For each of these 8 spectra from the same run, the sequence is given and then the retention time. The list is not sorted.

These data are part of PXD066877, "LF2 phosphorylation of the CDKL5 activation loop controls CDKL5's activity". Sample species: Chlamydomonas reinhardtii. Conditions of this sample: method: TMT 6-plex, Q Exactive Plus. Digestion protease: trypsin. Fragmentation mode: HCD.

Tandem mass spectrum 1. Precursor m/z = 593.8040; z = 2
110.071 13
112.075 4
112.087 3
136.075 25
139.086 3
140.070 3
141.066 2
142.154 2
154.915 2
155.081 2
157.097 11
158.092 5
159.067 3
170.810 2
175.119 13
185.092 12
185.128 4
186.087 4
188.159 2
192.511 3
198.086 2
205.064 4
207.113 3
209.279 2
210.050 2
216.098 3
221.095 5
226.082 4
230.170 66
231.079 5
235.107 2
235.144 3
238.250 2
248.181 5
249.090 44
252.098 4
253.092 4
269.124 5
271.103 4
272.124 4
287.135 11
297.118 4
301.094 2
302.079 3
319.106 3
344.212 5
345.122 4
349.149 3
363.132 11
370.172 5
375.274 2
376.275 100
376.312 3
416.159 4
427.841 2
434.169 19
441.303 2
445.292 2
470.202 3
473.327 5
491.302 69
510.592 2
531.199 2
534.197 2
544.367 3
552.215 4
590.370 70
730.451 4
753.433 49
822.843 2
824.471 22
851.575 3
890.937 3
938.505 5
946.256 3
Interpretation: M[Oxidation]TNAYVDK[TMT6plex] (prob. 99%)
Peak labels:
376.275,y1
491.302,y2
590.370,y3
753.433,y4
824.471,y5
938.505,y6
249.090,b2
363.132,b3
434.169,b4
185.092,b2-CH4SO
231.079,b2-H2O
345.122,b3-H2O
370.172,b4-CH4SO
416.159,b4-H2O
221.095,a2
158.092,internal-NA-CO
186.087,internal-NA
198.086,internal-TN-H2O
207.113,internal-AY-CO
216.098,internal-TN
235.107,internal-AY
269.124,internal-TNA-H2O
287.135,internal-TNA
349.149,internal-NAY
136.075,Y immonium
230.170,cleaved tag
Eluted at 141.1 min

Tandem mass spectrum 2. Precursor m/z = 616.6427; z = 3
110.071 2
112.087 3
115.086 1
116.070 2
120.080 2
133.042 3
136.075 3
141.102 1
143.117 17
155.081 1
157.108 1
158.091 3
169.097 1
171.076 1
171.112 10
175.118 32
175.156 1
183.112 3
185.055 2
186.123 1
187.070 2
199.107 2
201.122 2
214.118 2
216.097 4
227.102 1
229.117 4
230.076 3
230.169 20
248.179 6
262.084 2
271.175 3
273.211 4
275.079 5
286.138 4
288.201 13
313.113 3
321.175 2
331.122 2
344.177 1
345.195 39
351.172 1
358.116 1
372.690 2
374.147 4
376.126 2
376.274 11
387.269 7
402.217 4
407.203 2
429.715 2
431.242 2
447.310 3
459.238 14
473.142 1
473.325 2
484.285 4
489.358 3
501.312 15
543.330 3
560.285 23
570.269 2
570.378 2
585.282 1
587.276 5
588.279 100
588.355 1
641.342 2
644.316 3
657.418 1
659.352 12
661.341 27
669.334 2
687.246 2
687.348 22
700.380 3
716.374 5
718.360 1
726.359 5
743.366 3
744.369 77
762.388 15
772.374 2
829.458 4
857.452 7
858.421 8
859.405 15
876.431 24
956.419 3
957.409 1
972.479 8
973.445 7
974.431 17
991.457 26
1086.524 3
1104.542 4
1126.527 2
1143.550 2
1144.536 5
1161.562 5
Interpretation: [TMT6plex]-N[Deamidated]GGEVGLDNTC[Carbamidomethyl]NVLR (prob. 99%)
Peak labels:
175.118,y1
288.201,y2
387.269,y3
501.312,y4
661.341,y5
762.388,y6
876.431,y7
991.457,y8
1104.542,y9
1161.562,y10
345.195,b1
402.217,b2
459.238,b3
588.279,b4
687.348,b5
744.369,b6
857.452,b7
972.479,b8
1086.524,b9
157.108,y1-H2O
158.091,y1-NH3
271.175,y2-NH3
484.285,y4-NH3
644.316,y5-NH3
372.690,y6-H2O++
858.421,y7-H2O
859.405,y7-NH3
429.715,y7-H2O++
973.445,y8-H2O
974.431,y8-NH3
1143.550,y10-H2O
1144.536,y10-NH3
570.269,b4-H2O
669.334,b5-H2O
726.359,b6-H2O
431.242,a3
560.285,a4
659.352,a5
716.374,a6
829.458,a7
143.117,internal-GL-CO
171.112,internal-GL
186.123,internal-NV-CO
187.070,internal-GE
201.122,internal-EV-CO
214.118,internal-NV
216.097,internal-NT
229.117,internal-EV
230.076,internal-DN
262.084,internal-TC[Carbamidomethyl]
275.079,internal-C[Carbamidomethyl]N
286.138,internal-GEV
313.113,internal-DNT-H2O
331.122,internal-DNT
358.116,internal-NTC[Carbamidomethyl]-H2O
374.147,internal-C[Carbamidomethyl]NV
376.126,internal-NTC[Carbamidomethyl]
112.087,R-NH3 immonium
133.042,C(cam) immonium
230.169,cleaved tag
Eluted at 227.8 min

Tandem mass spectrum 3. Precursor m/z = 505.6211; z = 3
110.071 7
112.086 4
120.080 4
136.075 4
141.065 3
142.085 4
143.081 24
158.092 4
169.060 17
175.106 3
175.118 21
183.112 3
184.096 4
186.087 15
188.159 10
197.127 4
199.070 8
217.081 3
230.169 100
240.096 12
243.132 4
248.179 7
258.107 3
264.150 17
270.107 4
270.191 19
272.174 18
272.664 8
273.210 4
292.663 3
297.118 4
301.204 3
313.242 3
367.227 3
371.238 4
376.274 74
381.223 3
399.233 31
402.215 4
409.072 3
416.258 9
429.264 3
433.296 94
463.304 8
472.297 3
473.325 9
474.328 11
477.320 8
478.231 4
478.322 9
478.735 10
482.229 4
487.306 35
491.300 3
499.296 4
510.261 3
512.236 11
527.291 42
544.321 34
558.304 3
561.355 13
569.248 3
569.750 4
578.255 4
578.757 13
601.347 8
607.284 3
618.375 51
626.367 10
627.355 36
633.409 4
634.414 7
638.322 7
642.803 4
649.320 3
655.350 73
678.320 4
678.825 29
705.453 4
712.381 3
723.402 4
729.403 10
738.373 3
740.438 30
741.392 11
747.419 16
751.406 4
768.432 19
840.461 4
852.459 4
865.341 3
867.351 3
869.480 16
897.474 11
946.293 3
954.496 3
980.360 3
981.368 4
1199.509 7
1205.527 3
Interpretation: RLEQQLEGQGK[TMT6plex] (prob. 99%)
Peak labels:
376.274,y1
433.296,y2
561.355,y3
618.375,y4
747.419,y5
270.191,b2
399.233,b3
527.291,b4
264.150,b4++
655.350,b5
768.432,b6
897.474,b7
954.496,b8
544.321,y3-NH3
272.664,y3-NH3++
601.347,y4-NH3
729.403,y5-H2O
381.223,b3-H2O
510.261,b4-NH3
638.322,b5-NH3
751.406,b6-NH3
371.238,a3
499.296,a4
627.355,a5
740.438,a6
869.480,a7
158.092,internal-GQ-CO
186.087,internal-GQ
240.096,internal-EQ-H2O
243.132,internal-LE
258.107,internal-EQ
112.086,R-NH3 immonium
230.169,cleaved tag
Eluted at 146.9 min

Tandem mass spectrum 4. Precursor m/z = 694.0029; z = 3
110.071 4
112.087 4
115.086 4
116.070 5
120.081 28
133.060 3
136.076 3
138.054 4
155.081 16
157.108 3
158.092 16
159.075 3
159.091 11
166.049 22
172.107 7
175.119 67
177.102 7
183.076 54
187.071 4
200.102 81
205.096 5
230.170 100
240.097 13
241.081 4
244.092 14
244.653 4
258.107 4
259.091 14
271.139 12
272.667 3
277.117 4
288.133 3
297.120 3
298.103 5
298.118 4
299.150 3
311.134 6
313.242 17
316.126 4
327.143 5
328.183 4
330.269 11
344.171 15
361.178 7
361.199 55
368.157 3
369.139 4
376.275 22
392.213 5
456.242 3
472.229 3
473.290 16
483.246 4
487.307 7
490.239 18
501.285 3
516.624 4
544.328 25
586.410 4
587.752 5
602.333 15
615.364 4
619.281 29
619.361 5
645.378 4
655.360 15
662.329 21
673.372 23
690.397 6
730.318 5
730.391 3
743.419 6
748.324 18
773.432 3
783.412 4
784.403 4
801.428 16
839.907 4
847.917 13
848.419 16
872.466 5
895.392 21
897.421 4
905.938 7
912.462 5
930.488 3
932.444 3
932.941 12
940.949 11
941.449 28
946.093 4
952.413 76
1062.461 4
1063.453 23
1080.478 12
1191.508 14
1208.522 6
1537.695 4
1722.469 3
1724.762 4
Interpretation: AQADK[TMT6plex]EQQGFEEEWR (prob. 99%)
Peak labels:
175.119,y1
361.199,y2
490.239,y3
619.281,y4
748.324,y5
895.392,y6
952.413,y7
1080.478,y8
1208.522,y9
847.917,y11++
940.949,y13++
200.102,b2
271.139,b3
743.419,b5
872.466,b6
157.108,y1-H2O
158.092,y1-NH3
344.171,y2-NH3
472.229,y3-H2O
730.318,y5-H2O
1062.461,y8-H2O
1063.453,y8-NH3
1191.508,y9-NH3
932.444,y13-NH3++
183.076,b2-NH3
368.157,b4-H2O
369.139,b4-NH3
172.107,a2
159.075,internal-AD-CO
177.102,internal-GF-CO
187.071,internal-AD
205.096,internal-GF
240.097,internal-EQ-H2O
241.081,internal-EE-H2O
258.107,internal-EQ
259.091,internal-EE
277.117,internal-FE
288.133,internal-EW-CO
298.118,internal-EW-H2O
316.126,internal-EW
473.290,internal-DK[TMT6plex]
487.307,internal-K[TMT6plex]E
544.328,internal-ADK[TMT6plex]
602.333,internal-DK[TMT6plex]E
615.364,internal-K[TMT6plex]EQ
673.372,internal-ADK[TMT6plex]E
730.391,internal-DK[TMT6plex]EQ
112.087,R-NH3 immonium
120.081,F immonium
159.091,W immonium
230.170,cleaved tag
848.419,y11++ iso1
Eluted at 212.9 min

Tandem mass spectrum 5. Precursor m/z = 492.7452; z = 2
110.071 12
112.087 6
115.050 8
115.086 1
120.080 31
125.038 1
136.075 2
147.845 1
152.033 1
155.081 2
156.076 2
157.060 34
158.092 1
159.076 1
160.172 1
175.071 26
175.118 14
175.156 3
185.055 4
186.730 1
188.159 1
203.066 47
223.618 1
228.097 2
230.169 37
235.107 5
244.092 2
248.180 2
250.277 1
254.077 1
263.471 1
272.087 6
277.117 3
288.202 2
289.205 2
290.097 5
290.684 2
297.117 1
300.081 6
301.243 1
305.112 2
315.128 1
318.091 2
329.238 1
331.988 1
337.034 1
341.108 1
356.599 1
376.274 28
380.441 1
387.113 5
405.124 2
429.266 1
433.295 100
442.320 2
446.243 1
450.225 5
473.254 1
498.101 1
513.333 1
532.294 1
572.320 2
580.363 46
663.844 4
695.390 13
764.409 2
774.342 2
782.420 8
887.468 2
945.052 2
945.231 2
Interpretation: SDSDFGK[TMT6plex] (prob. 98%)
Peak labels:
376.274,y1
433.295,y2
580.363,y3
695.390,y4
782.420,y5
203.066,b2
290.097,b3
405.124,b4
764.409,y5-H2O
185.055,b2-H2O
272.087,b3-H2O
387.113,b4-H2O
175.071,a2
300.081,internal-DSD-H2O
318.091,internal-DSD
120.080,F immonium
230.169,cleaved tag
Eluted at 138.6 min

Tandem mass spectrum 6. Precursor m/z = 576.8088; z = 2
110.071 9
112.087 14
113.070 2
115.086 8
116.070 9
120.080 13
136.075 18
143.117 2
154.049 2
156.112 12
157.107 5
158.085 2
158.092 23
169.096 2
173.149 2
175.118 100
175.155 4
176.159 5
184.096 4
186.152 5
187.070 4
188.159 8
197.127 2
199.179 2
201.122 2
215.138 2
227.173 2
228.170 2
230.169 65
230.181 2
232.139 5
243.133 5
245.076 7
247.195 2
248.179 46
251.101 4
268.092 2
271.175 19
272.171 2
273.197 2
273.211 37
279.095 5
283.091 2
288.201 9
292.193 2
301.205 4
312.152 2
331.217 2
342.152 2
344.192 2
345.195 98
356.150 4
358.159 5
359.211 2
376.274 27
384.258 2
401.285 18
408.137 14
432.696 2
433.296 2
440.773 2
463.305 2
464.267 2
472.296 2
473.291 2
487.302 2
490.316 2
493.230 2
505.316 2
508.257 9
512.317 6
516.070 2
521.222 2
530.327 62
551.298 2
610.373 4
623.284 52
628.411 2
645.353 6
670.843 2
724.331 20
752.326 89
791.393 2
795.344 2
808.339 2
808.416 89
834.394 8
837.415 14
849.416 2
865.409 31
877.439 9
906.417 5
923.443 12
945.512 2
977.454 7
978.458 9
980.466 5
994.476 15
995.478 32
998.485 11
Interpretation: [TMT6plex]-N[Deamidated]YDEILR (prob. 99%)
Peak labels:
175.118,y1
288.201,y2
401.285,y3
530.327,y4
645.353,y5
808.416,y6
345.195,b1
508.257,b2
623.284,b3
752.326,b4
865.409,b5
157.107,y1-H2O
158.092,y1-NH3
271.175,y2-NH3
384.258,y3-NH3
512.317,y4-H2O
791.393,y6-NH3
724.331,a4
837.415,a5
199.179,internal-IL-CO
215.138,internal-EI-CO
227.173,internal-IL
243.133,internal-EI
245.076,internal-DE
251.101,internal-YD-CO
279.095,internal-YD
358.159,internal-DEI
408.137,internal-YDE
521.222,internal-YDEI
112.087,R-NH3 immonium
136.075,Y immonium
230.169,cleaved tag
Eluted at 228.7 min

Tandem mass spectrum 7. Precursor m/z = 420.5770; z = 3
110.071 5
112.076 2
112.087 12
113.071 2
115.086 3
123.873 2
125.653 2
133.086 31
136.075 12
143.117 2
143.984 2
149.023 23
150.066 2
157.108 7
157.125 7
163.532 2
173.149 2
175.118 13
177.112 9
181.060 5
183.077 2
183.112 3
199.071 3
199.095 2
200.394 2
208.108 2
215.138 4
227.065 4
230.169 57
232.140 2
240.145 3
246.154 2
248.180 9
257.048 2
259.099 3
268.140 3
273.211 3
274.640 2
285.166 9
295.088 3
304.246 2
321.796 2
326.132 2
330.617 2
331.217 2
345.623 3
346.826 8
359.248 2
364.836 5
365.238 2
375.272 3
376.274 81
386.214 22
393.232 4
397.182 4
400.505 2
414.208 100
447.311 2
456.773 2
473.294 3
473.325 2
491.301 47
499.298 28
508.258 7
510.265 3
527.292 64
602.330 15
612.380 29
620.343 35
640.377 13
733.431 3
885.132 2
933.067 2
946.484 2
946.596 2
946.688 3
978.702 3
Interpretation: RQELLEDK[TMT6plex] (prob. 99%)
Peak labels:
376.274,y1
491.301,y2
246.154,y2++
620.343,y3
733.431,y4
285.166,b2
414.208,b3
527.292,b4
640.377,b5
359.248,y1-NH3
473.294,y2-H2O
602.330,y3-H2O
268.140,b2-NH3
397.182,b3-NH3
199.095,b3-NH3++
510.265,b4-NH3
386.214,a3
499.298,a4
612.380,a5
112.087,R-NH3 immonium
230.169,cleaved tag
Eluted at 151.2 min

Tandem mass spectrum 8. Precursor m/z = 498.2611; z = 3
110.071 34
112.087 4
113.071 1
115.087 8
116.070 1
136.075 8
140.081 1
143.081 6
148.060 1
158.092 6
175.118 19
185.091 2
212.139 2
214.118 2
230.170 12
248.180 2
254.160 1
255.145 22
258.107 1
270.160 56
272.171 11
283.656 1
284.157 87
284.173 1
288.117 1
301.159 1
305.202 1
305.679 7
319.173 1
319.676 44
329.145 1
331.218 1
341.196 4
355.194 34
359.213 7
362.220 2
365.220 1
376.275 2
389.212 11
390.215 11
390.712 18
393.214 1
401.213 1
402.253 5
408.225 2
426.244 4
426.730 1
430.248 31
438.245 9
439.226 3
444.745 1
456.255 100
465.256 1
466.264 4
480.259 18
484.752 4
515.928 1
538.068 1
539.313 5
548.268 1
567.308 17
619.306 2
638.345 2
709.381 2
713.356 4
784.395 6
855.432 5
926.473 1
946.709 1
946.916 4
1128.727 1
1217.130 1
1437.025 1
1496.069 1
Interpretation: [TMT6plex]-EAHAAAAADPSPR (prob. 99%)
Peak labels:
175.118,y1
272.171,y2
456.255,y4
713.356,y7
784.395,y8
855.432,y9
926.473,y10
359.213,b1
430.248,b2
567.308,b3
284.157,b3++
638.345,b4
319.676,b4++
709.381,b5
355.194,b5++
390.712,b6++
158.092,y1-NH3
254.160,y2-H2O
255.145,y2-NH3
341.196,y3-H2O
438.245,y4-H2O
439.226,y4-NH3
331.218,a1
402.253,a2
539.313,a3
115.087,internal-AA-CO
143.081,internal-AA
185.091,internal-PS
214.118,internal-AAA
258.107,internal-AAD
329.145,internal-AAAD
110.071,H immonium
112.087,R-NH3 immonium
230.170,cleaved tag
Eluted at 103.5 min